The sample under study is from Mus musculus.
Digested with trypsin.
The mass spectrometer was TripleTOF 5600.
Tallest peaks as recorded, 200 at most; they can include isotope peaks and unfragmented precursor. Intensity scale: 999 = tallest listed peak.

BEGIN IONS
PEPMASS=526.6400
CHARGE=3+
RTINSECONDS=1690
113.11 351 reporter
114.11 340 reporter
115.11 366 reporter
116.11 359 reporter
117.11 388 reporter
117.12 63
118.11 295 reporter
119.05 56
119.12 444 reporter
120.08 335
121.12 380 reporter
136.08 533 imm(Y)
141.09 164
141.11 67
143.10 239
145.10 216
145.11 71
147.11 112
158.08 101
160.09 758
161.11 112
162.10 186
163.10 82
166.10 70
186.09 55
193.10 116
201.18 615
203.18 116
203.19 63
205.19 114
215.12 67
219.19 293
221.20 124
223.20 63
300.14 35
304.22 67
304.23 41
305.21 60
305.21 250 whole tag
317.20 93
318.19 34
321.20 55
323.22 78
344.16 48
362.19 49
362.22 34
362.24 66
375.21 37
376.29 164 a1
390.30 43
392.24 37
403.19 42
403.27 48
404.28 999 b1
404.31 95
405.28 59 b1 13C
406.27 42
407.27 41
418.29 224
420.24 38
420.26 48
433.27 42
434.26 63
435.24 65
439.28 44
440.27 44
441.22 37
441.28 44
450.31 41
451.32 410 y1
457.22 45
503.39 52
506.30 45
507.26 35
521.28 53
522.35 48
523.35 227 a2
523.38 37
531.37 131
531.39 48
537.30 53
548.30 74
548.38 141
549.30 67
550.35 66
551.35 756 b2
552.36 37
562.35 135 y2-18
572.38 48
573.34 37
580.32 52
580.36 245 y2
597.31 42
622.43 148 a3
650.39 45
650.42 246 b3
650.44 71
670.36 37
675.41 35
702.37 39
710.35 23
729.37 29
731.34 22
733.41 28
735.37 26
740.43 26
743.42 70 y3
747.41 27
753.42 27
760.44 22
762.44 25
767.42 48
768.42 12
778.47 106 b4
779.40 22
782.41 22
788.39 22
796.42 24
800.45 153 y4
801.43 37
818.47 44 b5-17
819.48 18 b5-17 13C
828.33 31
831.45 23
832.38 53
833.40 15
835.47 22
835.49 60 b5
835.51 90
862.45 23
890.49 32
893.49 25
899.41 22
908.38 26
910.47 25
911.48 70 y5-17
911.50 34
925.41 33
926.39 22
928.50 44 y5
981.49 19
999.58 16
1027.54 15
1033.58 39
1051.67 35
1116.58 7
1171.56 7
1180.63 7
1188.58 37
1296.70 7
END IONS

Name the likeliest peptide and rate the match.
(itraq8)-VFVQGYEK(itraq8) 0.99

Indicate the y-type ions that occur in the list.
y1, y2, y3, y4 and y5.

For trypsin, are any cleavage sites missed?
The peptide contains none.

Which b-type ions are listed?
b1, b2, b3, b4 and b5.

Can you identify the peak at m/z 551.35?
That peak, m/z 551.35, is b2: the first 2 residues (VF), charge 1+.